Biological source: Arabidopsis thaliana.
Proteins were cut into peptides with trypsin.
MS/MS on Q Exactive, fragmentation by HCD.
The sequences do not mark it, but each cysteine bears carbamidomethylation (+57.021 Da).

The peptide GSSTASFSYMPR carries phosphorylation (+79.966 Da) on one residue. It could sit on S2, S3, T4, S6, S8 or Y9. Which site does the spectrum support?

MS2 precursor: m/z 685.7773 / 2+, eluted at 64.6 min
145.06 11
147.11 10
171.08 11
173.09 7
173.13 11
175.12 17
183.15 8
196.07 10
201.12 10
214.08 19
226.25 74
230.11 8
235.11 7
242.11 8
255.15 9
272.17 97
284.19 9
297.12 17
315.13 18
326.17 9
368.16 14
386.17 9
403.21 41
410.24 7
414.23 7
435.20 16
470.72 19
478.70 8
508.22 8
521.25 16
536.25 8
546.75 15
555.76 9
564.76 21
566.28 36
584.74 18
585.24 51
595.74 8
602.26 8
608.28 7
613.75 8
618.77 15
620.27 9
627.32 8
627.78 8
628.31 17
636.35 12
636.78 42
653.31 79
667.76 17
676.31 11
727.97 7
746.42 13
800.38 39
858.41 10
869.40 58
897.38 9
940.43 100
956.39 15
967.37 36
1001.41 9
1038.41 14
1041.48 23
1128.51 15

Assigned site S6: GSSTAS[Phospho]FSYMPR. The ion evidence from y7 at 967.37 and y8 at 1038.41 matches a modified S6 and not a modification on T4. A fit to y5 at 653.31 and y6 at 800.38 is obtained with S6 and not with S8. Modification at S6 explains y7 at 967.37 and y8 at 1038.41; modification at S3 does not.

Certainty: very high, 99%
Assigned peaks: 145.06 b2, 173.09 int. TA, 175.12 y1, 214.08 b3-H2O, 235.11 int. FS, 255.15 y2-NH3, 272.17 y2, 315.13 b4-H2O, 386.17 b5-H2O, 403.21 y3, 435.20 y7-H3PO4++, 470.72 y8-H3PO4++, 521.25 y9-H3PO4++, 564.76 y10-H3PO4++, 566.28 y4, 608.28 y11-H3PO4++, 613.75 y10++, 620.27 b7-H3PO4, 636.78 p-H3PO4++, 653.31 y5, 800.38 y6, 869.40 y7-H3PO4, 940.43 y8-H3PO4, 967.37 y7, 1001.41 b10-H3PO4, 1038.41 y8, 1041.48 y9-H3PO4, 1128.51 y10-H3PO4